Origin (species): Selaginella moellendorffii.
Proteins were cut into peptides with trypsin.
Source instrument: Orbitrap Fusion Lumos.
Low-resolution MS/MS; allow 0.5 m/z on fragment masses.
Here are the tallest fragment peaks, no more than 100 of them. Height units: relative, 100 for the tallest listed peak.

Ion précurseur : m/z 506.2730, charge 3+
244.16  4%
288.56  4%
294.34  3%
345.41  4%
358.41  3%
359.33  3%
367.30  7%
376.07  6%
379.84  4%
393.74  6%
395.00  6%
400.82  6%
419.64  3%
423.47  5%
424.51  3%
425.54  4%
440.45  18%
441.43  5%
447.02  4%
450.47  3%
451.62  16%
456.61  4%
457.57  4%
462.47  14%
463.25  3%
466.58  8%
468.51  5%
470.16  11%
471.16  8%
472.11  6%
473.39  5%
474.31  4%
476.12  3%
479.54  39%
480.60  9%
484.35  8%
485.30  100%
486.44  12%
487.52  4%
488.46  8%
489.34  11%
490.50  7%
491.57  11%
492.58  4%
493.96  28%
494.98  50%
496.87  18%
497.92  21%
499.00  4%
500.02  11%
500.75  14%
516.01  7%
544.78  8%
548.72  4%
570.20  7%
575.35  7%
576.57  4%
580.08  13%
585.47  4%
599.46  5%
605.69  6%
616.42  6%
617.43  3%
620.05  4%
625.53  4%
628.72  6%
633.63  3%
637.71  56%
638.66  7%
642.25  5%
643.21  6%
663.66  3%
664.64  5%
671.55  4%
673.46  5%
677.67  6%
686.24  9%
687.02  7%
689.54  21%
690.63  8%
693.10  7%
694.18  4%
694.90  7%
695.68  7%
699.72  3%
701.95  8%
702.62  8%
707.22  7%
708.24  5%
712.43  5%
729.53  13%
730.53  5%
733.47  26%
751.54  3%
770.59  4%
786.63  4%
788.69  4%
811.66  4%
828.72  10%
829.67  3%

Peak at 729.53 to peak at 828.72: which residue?
Observed 99.19, residue mass 99.07, matched to valine (V).

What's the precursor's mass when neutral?
Taking the proton mass 1.00728 off the m/z and then multiplying by 3 gives 1515.797 Da.

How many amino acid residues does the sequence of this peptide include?
It has 13 residues.

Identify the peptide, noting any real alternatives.
NEDKELVGKPLM[+15.9949]K
Conf.: very strong, 99%

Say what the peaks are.
- y11²⁺, 637.71
- y6, 689.54
- y8²⁺, 451.62
- prec-H2O³⁺, 500.75
- y10²⁺, 580.08
- b6, 729.53
- b7, 828.72
- b12²⁺, 686.24
- y12²⁺, 701.95
- y6 M+1, 690.63
- b5, 616.42
- b6 M+1, 730.53
- y7, 788.69
- b7 M+1, 829.67
- b3, 359.33
- y2, 294.34

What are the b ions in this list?
b3, b5, b6, b7 and b12.

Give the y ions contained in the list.
y2, y6, y7, y8, y10, y11 and y12.